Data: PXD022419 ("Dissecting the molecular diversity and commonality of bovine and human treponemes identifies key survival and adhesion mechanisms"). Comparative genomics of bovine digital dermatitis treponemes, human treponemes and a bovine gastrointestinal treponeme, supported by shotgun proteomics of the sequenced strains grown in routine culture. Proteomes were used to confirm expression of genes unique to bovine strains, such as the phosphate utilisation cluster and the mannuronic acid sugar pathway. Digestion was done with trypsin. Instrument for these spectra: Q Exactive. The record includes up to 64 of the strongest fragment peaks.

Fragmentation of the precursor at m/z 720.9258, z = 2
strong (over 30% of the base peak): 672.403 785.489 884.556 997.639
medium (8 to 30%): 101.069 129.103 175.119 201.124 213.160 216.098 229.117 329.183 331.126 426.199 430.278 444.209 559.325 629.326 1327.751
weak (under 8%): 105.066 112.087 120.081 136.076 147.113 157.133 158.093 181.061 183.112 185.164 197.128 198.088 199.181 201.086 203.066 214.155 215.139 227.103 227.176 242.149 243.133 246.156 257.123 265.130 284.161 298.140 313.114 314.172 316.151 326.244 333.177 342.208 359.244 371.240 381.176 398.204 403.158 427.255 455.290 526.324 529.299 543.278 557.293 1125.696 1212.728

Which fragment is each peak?
mz,ion
175.119,y1
246.156,y2
359.244,y3
430.278,y4
559.325,y5
672.403,y6
785.489,y7
884.556,y8
997.639,y9
1125.696,y10
1212.728,y11
1327.751,y12
229.117,b2
316.151,b3
444.209,b4
557.293,b5
158.093,y1-17
298.140,b3-18
426.199,b4-18
201.124,a2
529.299,a5
185.164,internal-IV-28
198.088,internal-SQ-18
199.181,internal-II-28
201.086,internal-EA
203.066,internal-DS
213.160,internal-IV
214.155,internal-QI-28
215.139,internal-IE-28
216.098,internal-SQ
227.176,internal-II
242.149,internal-QI
243.133,internal-IE
313.114,internal-DSQ-18
314.172,internal-IEA
326.244,internal-IVI
329.183,internal-SQI
331.126,internal-DSQ
427.255,internal-IIEA
101.069,Q immonium
112.087,R-17 immonium

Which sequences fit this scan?
IDSQIVIIEAIAR [secure, 99%]